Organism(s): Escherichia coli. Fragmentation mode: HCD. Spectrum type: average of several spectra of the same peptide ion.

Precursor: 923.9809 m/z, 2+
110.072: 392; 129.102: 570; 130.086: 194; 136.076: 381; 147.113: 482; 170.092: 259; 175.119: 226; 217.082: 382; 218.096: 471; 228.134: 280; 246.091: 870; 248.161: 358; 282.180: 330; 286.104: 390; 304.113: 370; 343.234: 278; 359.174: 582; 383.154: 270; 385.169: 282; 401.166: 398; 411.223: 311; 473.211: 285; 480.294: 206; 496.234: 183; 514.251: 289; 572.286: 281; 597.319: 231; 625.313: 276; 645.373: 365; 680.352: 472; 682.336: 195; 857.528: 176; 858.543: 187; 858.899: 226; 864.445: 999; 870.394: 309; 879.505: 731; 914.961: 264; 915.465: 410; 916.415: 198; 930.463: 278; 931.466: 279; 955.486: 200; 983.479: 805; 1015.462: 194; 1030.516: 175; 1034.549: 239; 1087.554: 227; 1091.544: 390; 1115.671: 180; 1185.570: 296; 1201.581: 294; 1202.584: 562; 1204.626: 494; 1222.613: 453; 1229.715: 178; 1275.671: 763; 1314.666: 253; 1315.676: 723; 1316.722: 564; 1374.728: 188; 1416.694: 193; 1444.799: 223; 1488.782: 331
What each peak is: 110.072: Imm-H, 129.102: y1-H2O, 130.086: y1-NH3, 147.113: y1, 217.082: b2, 286.104: b3-H2O, 304.113: b3, 343.234: y3-H2O, 385.169: b4-H2O, 645.373: y5, 857.528: y7, 858.543: y7+i, 915.465: parent-NH3^2, 1185.570: b12-NH3, 1202.584: b12, 1316.722: y12, 1444.799: y13
Call: SESVQSN(deam)SAVLVHFTLK, 98%
Molecular formula: C81H131N21O28 | Monoisotopic mass: 1845.9472 Da | Cleavages seen: 7 of 16 | Taxon: Escherichia coli